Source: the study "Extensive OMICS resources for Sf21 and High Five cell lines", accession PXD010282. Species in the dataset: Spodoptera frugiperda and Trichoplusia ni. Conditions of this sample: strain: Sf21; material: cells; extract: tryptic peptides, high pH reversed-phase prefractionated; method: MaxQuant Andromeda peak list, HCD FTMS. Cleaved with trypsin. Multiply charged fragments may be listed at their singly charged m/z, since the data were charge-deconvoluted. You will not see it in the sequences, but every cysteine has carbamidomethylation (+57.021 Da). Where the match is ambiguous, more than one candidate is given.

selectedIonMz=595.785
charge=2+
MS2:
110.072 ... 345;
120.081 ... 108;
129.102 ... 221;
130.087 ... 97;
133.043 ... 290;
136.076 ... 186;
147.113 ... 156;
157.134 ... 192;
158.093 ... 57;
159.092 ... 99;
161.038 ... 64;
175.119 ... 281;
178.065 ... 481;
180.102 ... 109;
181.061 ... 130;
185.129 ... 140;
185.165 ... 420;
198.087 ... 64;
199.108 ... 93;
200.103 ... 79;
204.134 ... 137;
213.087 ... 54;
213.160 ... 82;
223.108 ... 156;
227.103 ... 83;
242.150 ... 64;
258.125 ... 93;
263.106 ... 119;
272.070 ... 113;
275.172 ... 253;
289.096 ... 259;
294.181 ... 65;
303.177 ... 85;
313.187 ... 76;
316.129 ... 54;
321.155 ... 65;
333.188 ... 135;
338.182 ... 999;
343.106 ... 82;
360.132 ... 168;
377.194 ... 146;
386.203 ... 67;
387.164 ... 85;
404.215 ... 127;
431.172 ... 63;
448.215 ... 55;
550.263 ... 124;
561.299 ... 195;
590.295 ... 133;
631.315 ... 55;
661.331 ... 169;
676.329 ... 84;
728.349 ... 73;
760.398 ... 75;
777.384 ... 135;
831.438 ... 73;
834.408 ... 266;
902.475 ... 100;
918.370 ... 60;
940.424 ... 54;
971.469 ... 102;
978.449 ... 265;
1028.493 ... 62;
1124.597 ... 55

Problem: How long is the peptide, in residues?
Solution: 11 residues.

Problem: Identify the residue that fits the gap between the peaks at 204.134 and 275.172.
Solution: The gap amounts to 71.038; the matching residue is alanine (A) at residue mass 71.037.

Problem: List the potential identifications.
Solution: CQAAVAWEAGK, very strong, 99%

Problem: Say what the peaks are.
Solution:
147.113,y1
204.134,y2
275.172,y3
404.215,y4
590.295,y5
661.331,y6
760.398,y7
831.438,y8
902.475,y9
289.096,b2
360.132,b3
431.172,b4
129.102,y1-H2O
130.087,y1-NH3
386.203,y4-H2O
272.070,b2-NH3
343.106,b3-NH3
133.043,a1
242.150,int. AAV
313.187,int. AAVA
387.164,int. AWE
159.092,imm W

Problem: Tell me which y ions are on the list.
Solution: y1, y2, y3, y4, y5, y6, y7, y8 and y9.

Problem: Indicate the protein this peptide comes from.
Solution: S-(hydroxymethyl)glutathione dehydrogenase (LOC118272357, A0A9R0D8T3, Spodoptera frugiperda), residues 10 to 20; it is shared, with other genes numbering 2.

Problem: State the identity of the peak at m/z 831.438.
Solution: Ion: y8. m/z: 831.438. Corresponds to the last 8 residues (AVAWEAGK), charge 1+.

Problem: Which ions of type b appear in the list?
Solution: b2, b3 and b4.